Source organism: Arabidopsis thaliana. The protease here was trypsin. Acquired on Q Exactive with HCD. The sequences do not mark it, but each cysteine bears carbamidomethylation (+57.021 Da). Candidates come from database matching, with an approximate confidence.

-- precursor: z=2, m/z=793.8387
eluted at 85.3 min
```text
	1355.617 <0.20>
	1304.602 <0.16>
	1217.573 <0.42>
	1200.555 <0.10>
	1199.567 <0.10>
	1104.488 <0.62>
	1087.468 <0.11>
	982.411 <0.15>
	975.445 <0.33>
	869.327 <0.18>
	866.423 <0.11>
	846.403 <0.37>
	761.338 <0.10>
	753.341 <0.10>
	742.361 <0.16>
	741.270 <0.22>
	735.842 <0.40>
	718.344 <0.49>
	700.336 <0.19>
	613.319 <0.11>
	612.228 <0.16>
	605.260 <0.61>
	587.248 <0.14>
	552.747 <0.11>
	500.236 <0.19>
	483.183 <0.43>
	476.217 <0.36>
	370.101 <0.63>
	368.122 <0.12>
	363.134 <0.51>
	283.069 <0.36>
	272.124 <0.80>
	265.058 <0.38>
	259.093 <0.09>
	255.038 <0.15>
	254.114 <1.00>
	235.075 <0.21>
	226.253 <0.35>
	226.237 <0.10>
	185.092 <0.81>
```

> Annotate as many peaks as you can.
[(283.069, "y(2) +S[+79.9663]P"), (370.101, "y(3) +S"), (483.183, "y(4) +L"), (612.228, "y(5) +E"), (741.270, "y(6) +E"), (869.327, "y(7) +Q"), (982.411, "y(8) +L"), (235.075, "b(2) +M[+15.9949]S"), (363.134, "b(3) +Q"), (476.217, "b(4) +L"), (605.260, "b(5) +E"), (718.344, "b(6) +L"), (846.403, "b(7) +Q"), (975.445, "b(8) +E"), (1104.488, "b(9) +E"), (1217.573, "b(10) +L"), (1304.602, "b(11) +S"), (185.092, "y(2)-H3PO4"), (265.058, "y(2)-H2O"), (272.124, "y(3)-H3PO4"), (587.248, "b(5)-H2O"), (700.336, "b(6)-H2O"), (1087.468, "b(9)-NH3"), (1199.567, "b(10)-H2O"), (1200.555, "b(10)-NH3"), (255.038, "internal SS[+79.9663]"), (259.093, "internal EE"), (368.122, "internal LSS[+79.9663]"), (500.236, "internal ELQE")]

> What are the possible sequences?
M[+15.9949]SQLELQEELSS[+79.9663]P
Assignment confidence: high

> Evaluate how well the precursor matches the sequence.
m/z (calc) = 793.8364; error = +2.9 ppm.